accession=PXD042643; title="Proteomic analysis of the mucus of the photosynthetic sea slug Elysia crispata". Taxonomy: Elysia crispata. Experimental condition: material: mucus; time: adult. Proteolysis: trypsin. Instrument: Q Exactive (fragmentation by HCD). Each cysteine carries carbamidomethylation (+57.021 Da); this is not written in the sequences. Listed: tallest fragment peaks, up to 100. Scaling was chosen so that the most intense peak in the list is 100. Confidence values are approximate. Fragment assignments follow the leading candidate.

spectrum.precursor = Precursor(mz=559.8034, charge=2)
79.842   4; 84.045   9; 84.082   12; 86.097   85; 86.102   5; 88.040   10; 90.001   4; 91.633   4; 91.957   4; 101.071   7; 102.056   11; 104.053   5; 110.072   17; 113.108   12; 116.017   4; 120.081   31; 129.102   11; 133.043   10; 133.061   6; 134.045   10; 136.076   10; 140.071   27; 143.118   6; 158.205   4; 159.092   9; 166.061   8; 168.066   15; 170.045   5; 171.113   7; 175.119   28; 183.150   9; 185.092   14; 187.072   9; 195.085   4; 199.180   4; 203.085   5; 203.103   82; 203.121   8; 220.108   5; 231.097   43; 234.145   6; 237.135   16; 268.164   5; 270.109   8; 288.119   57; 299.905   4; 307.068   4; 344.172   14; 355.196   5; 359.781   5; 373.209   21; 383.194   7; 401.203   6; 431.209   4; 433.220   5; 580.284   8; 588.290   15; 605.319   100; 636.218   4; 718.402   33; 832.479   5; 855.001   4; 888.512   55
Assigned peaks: y1 +R = 175.119, y4 +PFW = 605.319, y5 +L = 718.402, y7 +GL = 888.512, b2 +TE = 231.097, b3 +G = 288.119, b4 +L = 401.203, y2-NH3 = 344.172, y4-NH3 = 588.290, b3-H2O = 270.109, b4-H2O = 383.194, a2 = 203.103, a4 = 373.209, int(GL-CO) = 143.118, int(GL) = 171.113, int(EG) = 187.072, int(PFW) = 431.209, E-H2O immonium = 84.045, L/I immonium = 86.097, E immonium = 102.056, F immonium = 120.081, W immonium = 159.092
Match: TEGLLPFWR (99%)
Mods: none
Chemical formula: C54H79N13O13
Bond coverage: 5 of 8
Protein match: ADP/ATP translocase (RRG08_043413, A0AAE1AU19)
Measured neutral mass: 1117.592 Da